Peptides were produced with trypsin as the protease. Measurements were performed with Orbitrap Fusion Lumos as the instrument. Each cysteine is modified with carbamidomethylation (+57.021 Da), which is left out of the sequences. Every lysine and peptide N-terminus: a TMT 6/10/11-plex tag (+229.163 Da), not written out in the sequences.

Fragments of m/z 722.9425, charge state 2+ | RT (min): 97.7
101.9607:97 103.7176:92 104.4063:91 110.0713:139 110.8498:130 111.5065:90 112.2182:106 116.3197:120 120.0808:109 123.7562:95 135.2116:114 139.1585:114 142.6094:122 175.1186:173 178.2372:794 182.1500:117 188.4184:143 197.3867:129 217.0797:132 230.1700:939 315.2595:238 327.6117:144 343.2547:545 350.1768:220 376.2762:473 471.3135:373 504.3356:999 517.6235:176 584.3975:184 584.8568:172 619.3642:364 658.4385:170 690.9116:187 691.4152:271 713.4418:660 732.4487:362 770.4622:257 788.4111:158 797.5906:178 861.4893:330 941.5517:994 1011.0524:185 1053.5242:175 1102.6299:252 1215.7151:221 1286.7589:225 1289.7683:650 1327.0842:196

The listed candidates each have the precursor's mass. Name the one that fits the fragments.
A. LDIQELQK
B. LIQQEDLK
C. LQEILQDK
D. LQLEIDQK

D. Matched b and y ions by option: 5 for A, 5 for B, 7 for C and 11 for D.

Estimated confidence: almost certain
Labelled peaks: {"y1": 376.2762, "y2": 504.3356, "y3": 619.3642, "y4": 732.4487, "y5": 861.4893, "y7": 1102.6299, "b1": 343.2547, "b2": 471.3135, "b3": 584.3975, "b4": 713.4418, "b6": 941.5517, "a1": 315.2595, "intact tag": 230.1700}